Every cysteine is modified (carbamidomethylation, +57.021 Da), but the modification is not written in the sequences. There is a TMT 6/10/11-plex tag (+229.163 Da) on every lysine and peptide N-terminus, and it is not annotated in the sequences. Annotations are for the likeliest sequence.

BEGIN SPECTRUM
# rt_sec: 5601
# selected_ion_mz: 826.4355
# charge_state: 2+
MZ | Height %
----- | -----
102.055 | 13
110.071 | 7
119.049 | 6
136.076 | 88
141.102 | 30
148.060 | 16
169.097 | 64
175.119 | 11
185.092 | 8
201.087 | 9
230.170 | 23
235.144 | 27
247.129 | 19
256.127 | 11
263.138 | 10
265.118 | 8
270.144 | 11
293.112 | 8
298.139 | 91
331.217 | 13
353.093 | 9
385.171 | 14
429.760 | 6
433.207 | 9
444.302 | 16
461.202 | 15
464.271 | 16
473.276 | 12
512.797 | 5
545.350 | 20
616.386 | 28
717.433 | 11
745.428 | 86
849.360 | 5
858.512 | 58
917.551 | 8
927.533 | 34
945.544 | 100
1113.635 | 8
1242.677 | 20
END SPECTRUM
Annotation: 102.055 = immonium E; 136.076 = immonium Y; 141.102 = PA-CO internal; 148.060 = y1; 169.097 = PA internal; 185.092 = SP internal; 201.087 = AE internal; 230.170 = cleaved tag; 235.144 = YV-CO internal; 247.129 = y2; 256.127 = SPA internal; 263.138 = YV internal; 265.118 = EY-CO internal; 293.112 = EY internal; 298.139 = PAE internal; 331.217 = b1; 385.171 = SPAE internal; 444.302 = b2; 461.202 = PAEY internal; 545.350 = b3; 616.386 = b4; 717.433 = a5; 745.428 = b5; 858.512 = b6; 917.551 = a7; 927.533 = b7-H2O; 945.544 = b7; 1113.635 = b9; 1242.677 = b10
What it could be:
  TITAELSPAEYVE: 99%
Modified residues: only the fixed ones; Calculated mass: 1650.8555 Da; Error: +0.6 ppm; Share of listed intensity explained: 90%; Bonds covered: 11 of 12; Protein's organism: Equus caballus; Peptide ends: one end was not made by the enzyme

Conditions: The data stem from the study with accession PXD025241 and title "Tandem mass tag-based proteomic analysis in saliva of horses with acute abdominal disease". organism=Equus caballus. Experimental condition: material: saliva; mixed conditions: acute abdominal disease and healthy horses with pooled internal standard. The digestion used trypsin. Which instrument? Q Exactive Plus.